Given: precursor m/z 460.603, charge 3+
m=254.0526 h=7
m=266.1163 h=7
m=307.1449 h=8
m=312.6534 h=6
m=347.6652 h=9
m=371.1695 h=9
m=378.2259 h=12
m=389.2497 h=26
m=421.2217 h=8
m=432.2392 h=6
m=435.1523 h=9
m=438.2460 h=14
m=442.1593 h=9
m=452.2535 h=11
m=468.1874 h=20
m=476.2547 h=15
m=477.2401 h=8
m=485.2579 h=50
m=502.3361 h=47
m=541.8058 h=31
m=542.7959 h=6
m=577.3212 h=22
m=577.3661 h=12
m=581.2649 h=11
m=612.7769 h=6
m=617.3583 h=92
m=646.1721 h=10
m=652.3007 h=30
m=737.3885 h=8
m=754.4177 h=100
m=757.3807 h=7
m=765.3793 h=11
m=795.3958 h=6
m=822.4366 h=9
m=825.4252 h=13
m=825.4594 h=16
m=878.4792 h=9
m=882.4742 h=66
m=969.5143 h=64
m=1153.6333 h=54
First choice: LIALSGAHDLLTR
Confidence: high, 99%
Elemental formula: C61H106N18O18; Monoisotopic mass: 1378.7932 Da; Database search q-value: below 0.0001; Protein: histidine kinase (CCNA_03003, A0A0H3CB64); Residues: 403-415; Protein's organism: Caulobacter vibrioides; Observed mass: 1378.787 Da
Peak annotations:
- y(6), 754.4177
- y(5), 617.3583
- y(8), 882.4742
- y(9), 969.5143
- y(11), 1153.6333
- y(9)++, 485.2579
- y(4), 502.3361
- y(10)++, 541.8058
- y(3), 389.2497
- y(11)++, 577.3212
- y(7), 825.4594
- y(9)-H2O++, 476.2547
- b(9), 878.4792
- y(6)-NH3, 737.3885

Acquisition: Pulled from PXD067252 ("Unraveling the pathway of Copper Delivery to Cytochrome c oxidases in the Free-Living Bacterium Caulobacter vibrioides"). The sample material stems from Caulobacter vibrioides NA1000. Recorded for this sample: strain: NA1000; material: whole cells. Digestion protease: trypsin. The peptides were measured on timsTOF Pro.